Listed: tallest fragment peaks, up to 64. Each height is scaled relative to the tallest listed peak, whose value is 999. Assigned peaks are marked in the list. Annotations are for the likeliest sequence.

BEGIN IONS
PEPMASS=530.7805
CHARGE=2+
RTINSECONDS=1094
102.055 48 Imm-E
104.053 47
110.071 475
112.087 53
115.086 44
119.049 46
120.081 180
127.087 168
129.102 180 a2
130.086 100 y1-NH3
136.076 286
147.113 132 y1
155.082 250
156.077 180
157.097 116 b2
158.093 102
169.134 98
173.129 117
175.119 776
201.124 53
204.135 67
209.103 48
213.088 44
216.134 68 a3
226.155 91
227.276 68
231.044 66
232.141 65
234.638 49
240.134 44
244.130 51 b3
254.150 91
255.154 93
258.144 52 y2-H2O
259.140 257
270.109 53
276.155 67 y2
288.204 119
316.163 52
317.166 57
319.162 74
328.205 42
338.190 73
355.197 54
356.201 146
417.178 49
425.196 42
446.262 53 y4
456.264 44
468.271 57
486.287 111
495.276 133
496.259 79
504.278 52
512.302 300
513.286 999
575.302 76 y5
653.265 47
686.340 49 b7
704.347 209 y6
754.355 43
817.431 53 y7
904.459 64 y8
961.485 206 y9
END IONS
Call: VGSIEEAVEK [high]
Mods: none
Elemental formula: C45H77N11O18
Theoretical neutral mass: 1059.5448 Da
Precursor error: +1.5 ppm
Matched intensity: 19%
Cleavages seen: 9 of 9
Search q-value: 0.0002
Cleavage: one end was not made by the enzyme

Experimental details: Digestion was done with trypsin. Tandem mass spectra were obtained by HCD.